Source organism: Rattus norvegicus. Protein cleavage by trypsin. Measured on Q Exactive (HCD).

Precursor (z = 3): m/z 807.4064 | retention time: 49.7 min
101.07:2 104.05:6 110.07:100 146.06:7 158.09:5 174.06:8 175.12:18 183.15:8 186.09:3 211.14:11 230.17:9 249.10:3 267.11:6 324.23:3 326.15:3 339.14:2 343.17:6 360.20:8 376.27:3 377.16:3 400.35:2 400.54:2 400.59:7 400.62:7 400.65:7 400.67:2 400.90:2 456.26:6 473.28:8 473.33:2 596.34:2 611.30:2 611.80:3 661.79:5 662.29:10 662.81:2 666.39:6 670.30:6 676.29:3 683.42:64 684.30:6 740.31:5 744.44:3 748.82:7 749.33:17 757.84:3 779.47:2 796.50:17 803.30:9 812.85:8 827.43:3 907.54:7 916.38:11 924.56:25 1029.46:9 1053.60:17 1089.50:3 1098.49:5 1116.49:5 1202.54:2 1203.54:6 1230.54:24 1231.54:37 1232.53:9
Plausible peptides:
#1 [+42.0106]-MDDQRDLISNHEQLPILGQR (firm, 99%)
PTMs: acetylation on the N-terminus | Theoretical neutral mass: 2419.1914 Da | Intensity explained: 73% | Backbone bonds with an ion: 13 of 19 | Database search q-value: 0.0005 | Source protein: H-2 class II histocompatibility antigen gamma chain (Cd74, P10247) | Protein positions: 1-20 | Measured neutral mass: 2419.197 Da
Fragment annotation:
101.07 2 Q immonium
104.05 6 M immonium
110.07 100 H immonium
146.06 7 a1
158.09 5 y1-NH3
174.06 8 b1
175.12 18 y1
183.15 8 internal-LP-CO
186.09 3 internal-GQ
211.14 11 internal-LP
230.17 9 none
249.10 3 internal-HE-H2O
267.11 6 internal-HE
324.23 3 internal-LPI
326.15 3 none
339.14 2 internal-SNH
343.17 6 y3-NH3
360.20 8 y3
376.27 3 none
377.16 3 none
400.35 2 none
400.54 2 none
400.59 7 none
400.62 7 none
400.65 7 none
400.67 2 none
400.90 2 none
456.26 6 y4-NH3
473.28 8 y4
473.33 2 none
596.34 2 none
611.30 2 none
611.80 3 none
661.79 5 none
662.29 10 none
662.81 2 none
666.39 6 y6-NH3
670.30 6 none
676.29 3 none
683.42 64 y6
684.30 6 b11 2+
740.31 5 b12-NH3 2+
744.44 3 none
748.82 7 b12 2+
749.33 17 none
757.84 3 none
779.47 2 y7-NH3
796.50 17 y7
803.30 9 b6
812.85 8 b13 2+
827.43 3 none
907.54 7 y8-NH3
916.38 11 b7
924.56 25 y8
1029.46 9 b8
1053.60 17 y9
1089.50 3 none
1098.49 5 b9-H2O
1116.49 5 b9
1202.54 2 none
1203.54 6 none
1230.54 24 b10
1231.54 37 none
1232.53 9 none